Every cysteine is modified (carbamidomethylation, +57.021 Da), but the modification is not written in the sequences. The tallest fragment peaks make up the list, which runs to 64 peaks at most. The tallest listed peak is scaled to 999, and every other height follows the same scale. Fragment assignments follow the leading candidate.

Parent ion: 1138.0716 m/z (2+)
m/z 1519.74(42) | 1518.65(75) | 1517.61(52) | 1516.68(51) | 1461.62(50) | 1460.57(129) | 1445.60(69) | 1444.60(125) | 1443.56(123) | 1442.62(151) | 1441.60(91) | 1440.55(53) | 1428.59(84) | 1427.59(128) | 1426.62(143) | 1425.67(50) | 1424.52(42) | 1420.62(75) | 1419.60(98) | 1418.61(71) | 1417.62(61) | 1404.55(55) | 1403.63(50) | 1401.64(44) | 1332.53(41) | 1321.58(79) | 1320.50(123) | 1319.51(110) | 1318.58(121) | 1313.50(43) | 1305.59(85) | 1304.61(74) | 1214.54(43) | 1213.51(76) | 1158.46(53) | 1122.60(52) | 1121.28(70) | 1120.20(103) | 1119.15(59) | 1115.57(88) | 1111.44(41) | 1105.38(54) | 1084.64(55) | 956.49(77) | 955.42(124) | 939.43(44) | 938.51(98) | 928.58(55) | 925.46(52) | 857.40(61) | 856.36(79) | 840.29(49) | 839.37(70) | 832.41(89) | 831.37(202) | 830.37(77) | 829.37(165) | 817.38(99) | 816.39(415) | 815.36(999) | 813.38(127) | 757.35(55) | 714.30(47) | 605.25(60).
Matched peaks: 605.25 is y5+; 757.35 is b7+; 813.38 is y7-H2O+; 831.37 is y7+; 832.41 is y7+ isotope; 839.37 is b8-NH3+; 840.29 is b8-NH3+ isotope; 856.36 is b8+; 938.51 is b9-NH3+; 939.43 is b9-NH3+ isotope; 955.42 is b9+; 956.49 is b9+ isotope; 1115.57 is b10+; 1213.51 is b11-NH3+; 1214.54 is b11-NH3+ isotope; 1313.50 is b12-H2O+; 1320.50 is y11+; 1321.58 is y11+ isotope; 1401.64 is y12-H2O+; 1419.60 is y12+; 1420.62 is y12+ isotope; 1426.62 is b13-H2O+; 1444.60 is b13+; 1445.60 is b13+ isotope; 1518.65 is y13+; 1519.74 is y13+ isotope
Top hit: NSVIDEVVVCDTIP[Oxidation]LTDEIK
Estimated probability: 30%
Could also be: another sequence or form (70%)

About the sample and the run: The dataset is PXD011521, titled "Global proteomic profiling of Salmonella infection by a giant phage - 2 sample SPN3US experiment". The study profiles the proteome of Salmonella enterica serovar Typhimurium cells infected with the giant phage SPN3US. It compares them with an uninfected culture at 20 minutes post infection. Each sample's gel lane was cut into six slices that were analysed separately. Digestion protease: trypsin. Instrument for these spectra: LTQ Orbitrap Velos. Fragment masses are of low resolution, good to about 0.5 m/z.